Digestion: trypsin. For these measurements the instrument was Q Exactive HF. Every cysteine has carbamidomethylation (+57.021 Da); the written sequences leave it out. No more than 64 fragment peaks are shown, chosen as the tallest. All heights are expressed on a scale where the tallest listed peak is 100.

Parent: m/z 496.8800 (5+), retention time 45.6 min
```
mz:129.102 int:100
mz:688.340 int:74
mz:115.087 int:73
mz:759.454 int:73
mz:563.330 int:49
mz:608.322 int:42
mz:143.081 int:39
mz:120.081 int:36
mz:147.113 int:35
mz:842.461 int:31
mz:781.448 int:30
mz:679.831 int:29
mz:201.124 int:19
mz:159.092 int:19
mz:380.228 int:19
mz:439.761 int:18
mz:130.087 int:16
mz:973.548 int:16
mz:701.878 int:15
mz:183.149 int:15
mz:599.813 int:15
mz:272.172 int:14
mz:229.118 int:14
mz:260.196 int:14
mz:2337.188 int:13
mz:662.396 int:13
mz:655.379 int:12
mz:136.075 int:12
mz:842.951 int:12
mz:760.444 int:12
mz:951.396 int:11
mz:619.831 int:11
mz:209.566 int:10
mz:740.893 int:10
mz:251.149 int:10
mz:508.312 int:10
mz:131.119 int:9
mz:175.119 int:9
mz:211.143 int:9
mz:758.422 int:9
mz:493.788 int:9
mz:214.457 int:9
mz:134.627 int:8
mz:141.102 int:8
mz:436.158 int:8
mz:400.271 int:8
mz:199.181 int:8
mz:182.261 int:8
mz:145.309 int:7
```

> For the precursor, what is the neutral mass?
The value is 2479.364 Da, the product of (m/z − 1.00728) and 5.

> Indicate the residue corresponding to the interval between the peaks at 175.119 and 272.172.
Spacing 97.053 -> proline (P), residue mass 97.053.

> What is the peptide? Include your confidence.
AADIIKGQPALWDKDVPVYKPR
Est. probability: 0.99
Not ruled out: none in contention

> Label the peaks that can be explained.
y1 at 175.119 | y2 at 272.172 | y3 at 400.271 | y4 at 563.330 | y5 at 662.396 | y6 at 759.454 | y6^2 at 380.228 | y8 at 973.548 | y11^2 at 701.878 | y12^2 at 758.422 | y14^2 at 842.461 | b2 at 143.081 | a2 at 115.087 | Y immonium at 136.075 | W immonium at 159.092

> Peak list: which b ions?
b2.